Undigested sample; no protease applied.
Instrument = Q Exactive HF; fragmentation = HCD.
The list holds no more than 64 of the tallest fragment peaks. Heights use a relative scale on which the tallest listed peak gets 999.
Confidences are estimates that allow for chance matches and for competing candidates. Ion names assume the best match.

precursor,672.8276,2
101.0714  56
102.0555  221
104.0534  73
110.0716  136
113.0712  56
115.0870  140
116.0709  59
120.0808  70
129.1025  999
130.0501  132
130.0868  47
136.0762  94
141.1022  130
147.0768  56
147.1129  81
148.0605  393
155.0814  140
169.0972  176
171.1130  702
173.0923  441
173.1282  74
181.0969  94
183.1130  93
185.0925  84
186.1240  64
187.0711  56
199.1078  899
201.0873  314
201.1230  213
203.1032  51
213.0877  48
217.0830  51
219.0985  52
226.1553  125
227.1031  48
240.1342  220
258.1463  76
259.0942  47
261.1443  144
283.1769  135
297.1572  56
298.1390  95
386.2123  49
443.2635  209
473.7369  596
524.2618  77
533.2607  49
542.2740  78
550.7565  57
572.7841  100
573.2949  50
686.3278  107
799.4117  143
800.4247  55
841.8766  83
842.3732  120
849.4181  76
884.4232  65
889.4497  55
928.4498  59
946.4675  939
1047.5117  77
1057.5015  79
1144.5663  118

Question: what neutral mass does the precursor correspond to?
1343.641 Da. Working: subtract the proton mass 1.00728 from the m/z, then multiply by 2.

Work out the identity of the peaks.
148.0605: y1 +E
261.1443: y2 +L
533.2607: y5 +QGS
849.4181: y8 +GKM
946.4675: y9 +P
473.7369: y9²⁺
1047.5117: y10 +T
524.2618: y10²⁺
1144.5663: y11 +P
572.7841: y11²⁺
201.0873: b2 +AE
298.1390: b3 +P
130.0501: y1-H2O
928.4498: y9-H2O
173.0923: a2
240.1342: internal-GSL-H2O
258.1463: internal-GSL
283.1769: internal-PGK
542.2740: internal-PGKMQ
101.0714: immonium Q
102.0555: immonium E
104.0534: immonium M

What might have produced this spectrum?
AEPTPGKMQGSLE
Confidence: 99%
Next best: none

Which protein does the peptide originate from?
Fast skeletal muscle myosin heavy chain isoform 2 (G0YU49), residues 207 to 219 (shared; other genes: 4).

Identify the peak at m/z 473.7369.
m/z 473.7369 is y9²⁺: the last 9 residues (PGKMQGSLE), charge 2+.